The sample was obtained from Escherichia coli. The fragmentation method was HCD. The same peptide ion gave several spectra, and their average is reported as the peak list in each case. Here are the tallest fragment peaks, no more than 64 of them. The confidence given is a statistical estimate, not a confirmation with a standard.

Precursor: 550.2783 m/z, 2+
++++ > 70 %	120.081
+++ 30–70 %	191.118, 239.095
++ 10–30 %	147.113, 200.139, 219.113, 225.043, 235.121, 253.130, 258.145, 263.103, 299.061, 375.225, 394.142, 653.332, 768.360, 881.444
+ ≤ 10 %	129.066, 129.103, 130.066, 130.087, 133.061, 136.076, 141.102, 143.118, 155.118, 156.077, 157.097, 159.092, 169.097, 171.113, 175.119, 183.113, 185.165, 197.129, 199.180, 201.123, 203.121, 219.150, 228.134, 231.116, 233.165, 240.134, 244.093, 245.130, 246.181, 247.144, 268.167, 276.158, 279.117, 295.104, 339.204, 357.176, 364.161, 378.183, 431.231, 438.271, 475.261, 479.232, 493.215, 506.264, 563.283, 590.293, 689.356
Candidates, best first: {"AFIDFMVEK": 0.99}
Formula: C52H78N10O14S; Bond coverage: 7 of 8
Ion assignments: immonium F = 120.081 | a2+ = 191.118 | y6+ = 768.360 | b2+ = 219.113 | y7+ = 881.444 | int DFM = 394.142 | y3+ = 375.225 | int DF = 263.103 | y5+ = 653.332 | y1+ = 147.113 | y2-H2O+ = 258.145 | y1-H2O+ = 129.103 | y2+ = 276.158 | y1-NH3+ = 130.087 | y4+ = 506.264 | int DFMV = 493.215 | int FM = 279.117 | int MV-CO = 203.121 | int MV = 231.116 | int FMV = 378.183